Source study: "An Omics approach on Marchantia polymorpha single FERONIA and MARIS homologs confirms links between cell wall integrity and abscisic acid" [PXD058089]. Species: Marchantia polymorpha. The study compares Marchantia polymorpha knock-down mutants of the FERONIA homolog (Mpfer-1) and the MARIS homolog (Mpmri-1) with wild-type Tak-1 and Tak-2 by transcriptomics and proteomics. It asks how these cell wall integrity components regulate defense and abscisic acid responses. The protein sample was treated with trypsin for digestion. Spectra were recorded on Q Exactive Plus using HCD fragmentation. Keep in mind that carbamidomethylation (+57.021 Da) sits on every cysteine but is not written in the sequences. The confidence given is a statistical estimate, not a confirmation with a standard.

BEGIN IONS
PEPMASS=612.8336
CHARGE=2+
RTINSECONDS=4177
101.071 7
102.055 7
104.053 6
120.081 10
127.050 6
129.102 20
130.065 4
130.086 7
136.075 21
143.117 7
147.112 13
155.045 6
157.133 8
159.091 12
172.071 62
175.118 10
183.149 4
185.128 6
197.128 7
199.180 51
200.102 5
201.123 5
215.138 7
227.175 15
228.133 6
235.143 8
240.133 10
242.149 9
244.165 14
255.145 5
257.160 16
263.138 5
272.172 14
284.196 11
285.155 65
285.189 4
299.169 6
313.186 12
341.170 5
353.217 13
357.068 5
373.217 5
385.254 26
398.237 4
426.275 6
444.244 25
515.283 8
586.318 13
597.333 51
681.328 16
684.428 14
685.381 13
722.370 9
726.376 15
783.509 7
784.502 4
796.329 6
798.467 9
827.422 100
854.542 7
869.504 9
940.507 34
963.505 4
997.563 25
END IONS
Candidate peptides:
1. GNLITEPDIPR, probability 99%
PTMs: none
Calculated mass: 1223.6510 Da
Precursor error: +1.3 ppm
Intensity explained: 55%
Bonds covered: 8 of 10
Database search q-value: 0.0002
Protein's organism: Marchantia polymorpha
Precursor neutral mass: 1223.653 Da
Fragment ions: 175.118 = y1; 272.172 = y2; 385.254 = y3; 597.333 = y5; 299.169 = y5^2; 726.376 = y6; 827.422 = y7; 940.507 = y8; 172.071 = b2; 285.155 = b3; 398.237 = b4; 255.145 = y2-NH3; 155.045 = b2-NH3; 257.160 = a3; 197.128 = internal-IT-H2O; 199.180 = internal-LI-CO; 215.138 = internal-IT; 227.175 = internal-LI; 228.133 = internal-NL; 102.055 = imm E